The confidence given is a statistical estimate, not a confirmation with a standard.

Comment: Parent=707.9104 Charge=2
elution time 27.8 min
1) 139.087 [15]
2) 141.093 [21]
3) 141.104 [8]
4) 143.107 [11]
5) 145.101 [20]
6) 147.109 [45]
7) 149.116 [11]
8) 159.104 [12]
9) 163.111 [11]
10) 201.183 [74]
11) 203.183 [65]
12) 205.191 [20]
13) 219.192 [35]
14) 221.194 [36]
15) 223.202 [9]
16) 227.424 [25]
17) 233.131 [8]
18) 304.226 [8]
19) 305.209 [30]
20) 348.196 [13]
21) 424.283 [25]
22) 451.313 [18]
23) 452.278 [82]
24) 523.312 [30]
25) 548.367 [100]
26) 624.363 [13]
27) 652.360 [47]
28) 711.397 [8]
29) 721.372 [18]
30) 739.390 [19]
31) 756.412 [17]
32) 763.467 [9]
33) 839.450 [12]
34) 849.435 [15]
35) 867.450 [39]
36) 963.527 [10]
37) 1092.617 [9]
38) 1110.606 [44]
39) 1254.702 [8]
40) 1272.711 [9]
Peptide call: [iTRAQ8plex]-FAESQPK[iTRAQ8plex] (prob. 99%)
Theoretical neutral mass: 1413.8077 Da
Intensity explained: 47%
Cleavages seen: 6 of 6
Order taken from the database: none
What each peak is: 451.313 = y1; 548.367 = y2; 763.467 = y4; 963.527 = y6; 452.278 = b1; 523.312 = b2; 652.360 = b3; 739.390 = b4; 867.450 = b5; 721.372 = b4-H2O; 849.435 = b5-H2O; 424.283 = a1; 624.363 = a3; 711.397 = a4; 839.450 = a5; 305.209 = tag ion

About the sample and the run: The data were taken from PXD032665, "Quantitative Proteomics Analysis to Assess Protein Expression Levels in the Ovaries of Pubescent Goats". Sample origin: Capra hircus. Sample details: strain: Anhui white goat; material: ovary; itraq mix: prepubertal and pubertal ovaries. Digestion protease: trypsin. Acquisition was done on Q Exactive HF.